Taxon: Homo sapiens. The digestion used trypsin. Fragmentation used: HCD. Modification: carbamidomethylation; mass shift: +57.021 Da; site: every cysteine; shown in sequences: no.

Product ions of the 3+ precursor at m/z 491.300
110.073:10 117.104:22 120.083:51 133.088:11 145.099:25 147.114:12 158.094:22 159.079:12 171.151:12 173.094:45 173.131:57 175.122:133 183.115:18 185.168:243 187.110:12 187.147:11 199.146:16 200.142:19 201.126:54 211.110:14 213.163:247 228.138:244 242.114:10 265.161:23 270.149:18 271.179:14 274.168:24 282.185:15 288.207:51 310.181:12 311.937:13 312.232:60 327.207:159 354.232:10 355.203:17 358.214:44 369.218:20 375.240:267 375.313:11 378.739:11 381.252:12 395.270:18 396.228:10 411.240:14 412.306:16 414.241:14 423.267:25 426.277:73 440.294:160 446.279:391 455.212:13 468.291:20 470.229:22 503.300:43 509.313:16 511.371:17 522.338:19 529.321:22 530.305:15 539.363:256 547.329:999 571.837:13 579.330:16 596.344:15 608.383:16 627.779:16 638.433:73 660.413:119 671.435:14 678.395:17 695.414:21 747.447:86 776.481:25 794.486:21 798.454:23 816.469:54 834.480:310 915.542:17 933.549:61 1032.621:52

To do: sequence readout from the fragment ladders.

Neutral mass 1470.878 Da (precursor m/z 491.300, 3+).

The y-ion series, read from the C-terminus, with a start of 19.018 (water plus a proton):
y1 175.122: +156.104 = R
y2 288.207: +113.085 = L/I
y3 375.240: +87.033 = S
y4 446.279: +71.039 = A
y5 547.329: +101.050 = T
y6 660.413: +113.084 = L/I
y7 747.447: +87.034 = S
y8 834.480: +87.033 = S
y9 933.549: +99.069 = V
y10 1032.621: +99.072 = V
Gap between the last y ion and the whole peptide (MH+): 439.26 = a gap that this step does not resolve

b fragments, read from the N-terminus, starting with one proton (1.007):
b2 213.163: +212.156 = a gap that could be L/I + V
b3 312.232: +99.069 = V
b4 440.294: +128.062 = Q
b5 539.363: +99.069 = V
b6 638.433: +99.070 = V

Putting the steps together: <gap 212.156>VQVVSSLTASLR. This is not a full sequence. Leu and Ile weigh the same, so both are written L.

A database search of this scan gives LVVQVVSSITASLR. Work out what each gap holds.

LV weighs 212.152, for the gap of 212.156.
Total: 1470.877 Da calculated, 1470.878 Da from the precursor.

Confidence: 90%
Matched peaks:
175.122 y1
288.207 y2
375.240 y3
446.279 y4
547.329 y5
274.168 y5²⁺
660.413 y6
747.447 y7
834.480 y8
933.549 y9
1032.621 y10
213.163 b2
312.232 b3
440.294 b4
539.363 b5
638.433 b6
158.094 y1-NH3
271.179 y2-NH3
358.214 y3-NH3
529.321 y5-H2O
530.305 y5-NH3
265.161 y5-H2O²⁺
816.469 y8-H2O
915.542 y9-H2O
571.837 y11-H2O²⁺
423.267 b4-NH3
522.338 b5-NH3
794.486 b8-H2O
185.168 a2
511.371 a5
145.099 int. TA-CO
159.079 int. AS
171.151 int. VV-CO
173.094 int. TA
173.131 int. SI-CO
183.115 int. SI-H2O
187.110 int. VS
199.146 int. VV
200.142 int. VQ-CO
201.126 int. SI
228.138 int. VQ
327.207 int. VVQ
414.241 int. QVVS
426.277 int. VVQV